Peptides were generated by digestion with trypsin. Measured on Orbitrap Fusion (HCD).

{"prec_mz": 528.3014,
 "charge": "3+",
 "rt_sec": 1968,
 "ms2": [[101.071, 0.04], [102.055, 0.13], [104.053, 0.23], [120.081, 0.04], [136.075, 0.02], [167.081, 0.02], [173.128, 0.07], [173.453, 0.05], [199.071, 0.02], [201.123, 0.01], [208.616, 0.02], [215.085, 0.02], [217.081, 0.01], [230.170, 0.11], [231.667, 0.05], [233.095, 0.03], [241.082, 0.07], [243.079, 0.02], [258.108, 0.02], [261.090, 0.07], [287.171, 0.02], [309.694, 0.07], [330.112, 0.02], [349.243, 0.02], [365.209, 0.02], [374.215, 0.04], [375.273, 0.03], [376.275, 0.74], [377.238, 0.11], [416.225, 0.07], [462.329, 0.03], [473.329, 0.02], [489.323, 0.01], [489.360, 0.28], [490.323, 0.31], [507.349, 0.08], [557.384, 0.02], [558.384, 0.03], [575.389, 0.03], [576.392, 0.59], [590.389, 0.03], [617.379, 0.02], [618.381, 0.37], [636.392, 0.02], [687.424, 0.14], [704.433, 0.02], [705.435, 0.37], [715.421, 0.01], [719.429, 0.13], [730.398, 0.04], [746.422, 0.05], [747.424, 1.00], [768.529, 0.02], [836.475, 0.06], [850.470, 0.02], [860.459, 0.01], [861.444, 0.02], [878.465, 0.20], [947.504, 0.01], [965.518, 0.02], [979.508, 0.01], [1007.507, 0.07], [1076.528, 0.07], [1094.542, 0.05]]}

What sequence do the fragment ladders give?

The precursor m/z of 528.3014 at charge 3+ translates to a neutral mass of 1581.882 Da.

y-ion ladder, read starting at the C-terminus, from H2O plus a proton (19.018):
y1 376.275: +357.257 = K(+229.16)
y2 489.360: +113.085 = L/I
y3 576.392: +87.032 = S
y4 705.435: +129.043 = E
y5 836.475: +131.040 = M
y6 965.518: +129.043 = E
Gap between the last y ion and the whole peptide (MH+): 617.37 = residues not identified by this step

Beginning at a proton (1.007), read the b ions from the N-terminus:
b1 377.238: +376.231 = F with the terminal +229.16
b2 490.323: +113.085 = L/I
b3 618.381: +128.058 = Q
b4 747.424: +129.043 = E
b5 878.465: +131.041 = M
b6 1007.507: +129.042 = E
b7 1094.542: +87.035 = S
MH+ - H2O - last b ion: 470.34 = maybe K(+229.16) + L/I; order not shown

The peptide assignment is (+229.16)-FIQEMESLK(+229.16), for which the calculated mass is 1581.884 Da. The ladders do not distinguish L from I.

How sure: 99%
Matched peaks:
376.275 y1
489.360 y2
576.392 y3
705.435 y4
836.475 y5
965.518 y6
377.238 b1
490.323 b2
618.381 b3
747.424 b4
878.465 b5
1007.507 b6
1094.542 b7
558.384 y3-H2O
687.424 y4-H2O
947.504 y6-H2O
730.398 b4-NH3
860.459 b5-H2O
861.444 b5-NH3
1076.528 b7-H2O
349.243 a1
462.329 a2
590.389 a3
719.429 a4
850.470 a5
979.508 a6
173.128 internal SL-CO
199.071 internal ES-H2O
201.123 internal SL
217.081 internal ES
233.095 internal EM-CO
243.079 internal EM-H2O
258.108 internal QE
261.090 internal EM
101.071 immonium Q
102.055 immonium E
104.053 immonium M
120.081 immonium F
230.170 cleaved tag